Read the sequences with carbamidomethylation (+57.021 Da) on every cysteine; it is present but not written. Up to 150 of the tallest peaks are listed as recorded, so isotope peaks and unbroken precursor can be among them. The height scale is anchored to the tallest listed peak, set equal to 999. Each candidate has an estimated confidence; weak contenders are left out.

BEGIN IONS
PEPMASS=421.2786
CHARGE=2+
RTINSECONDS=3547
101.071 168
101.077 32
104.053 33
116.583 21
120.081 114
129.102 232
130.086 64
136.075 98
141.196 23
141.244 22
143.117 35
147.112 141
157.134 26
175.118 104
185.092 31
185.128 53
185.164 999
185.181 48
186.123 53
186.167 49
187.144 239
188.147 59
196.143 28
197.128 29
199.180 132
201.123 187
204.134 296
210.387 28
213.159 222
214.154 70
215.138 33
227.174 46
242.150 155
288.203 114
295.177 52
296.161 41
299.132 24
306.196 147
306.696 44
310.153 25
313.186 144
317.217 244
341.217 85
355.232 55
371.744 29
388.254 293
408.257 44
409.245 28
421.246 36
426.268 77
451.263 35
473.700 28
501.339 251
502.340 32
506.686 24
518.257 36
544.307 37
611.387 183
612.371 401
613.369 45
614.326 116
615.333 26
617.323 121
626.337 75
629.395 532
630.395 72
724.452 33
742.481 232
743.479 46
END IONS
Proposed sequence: VLQIALGK
Reliability: near certain
Formula: C39H72N10O10
Calculated monoisotopic mass: 840.5433 Da
Matched intensity: 66%
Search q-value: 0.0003
Source protein: Ribosome assembly factor mrt4 (AXG93_4170s1060, A0A176VNW3)
Location: 126-133
Organism: Marchantia polymorpha
Precursor neutral mass: 840.543 Da
Order taken from the database: none
Identified fragments: imm(Q) (101.071), y1-18 (129.102), y1-17 (130.086), y1 (147.112), internal-IA-28 (157.134), internal-IA (185.128), a2 (185.164), y2-18 (186.123), a2+i (186.167), y2 (204.134), b2 (213.159), internal-LQ-28 (214.154), internal-LQ (242.150), internal-QIA (313.186), y3 (317.217), b3 (341.217), internal-LQI (355.232), y7^2 (371.744), y4 (388.254), internal-LQIA (426.268), y5 (501.339), y5+i (502.340), y6-17 (612.371), y6-17+i (613.369), y6 (629.395), y6+i (630.395), y7 (742.481), y7+i (743.479)

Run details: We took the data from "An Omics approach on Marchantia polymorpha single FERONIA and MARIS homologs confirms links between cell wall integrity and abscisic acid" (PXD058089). Organism(s): Marchantia polymorpha. Sample details: run type: fraction series; material: thallus with rhizoids; pooled conditions: Tak-1, Tak-2, Mpfer-1, Mpmri-1; extract: strong cation exchange fractionation; fraction: SCX fraction 5. The peptides result from digestion with trypsin. Which instrument and fragmentation? Q Exactive Plus and HCD.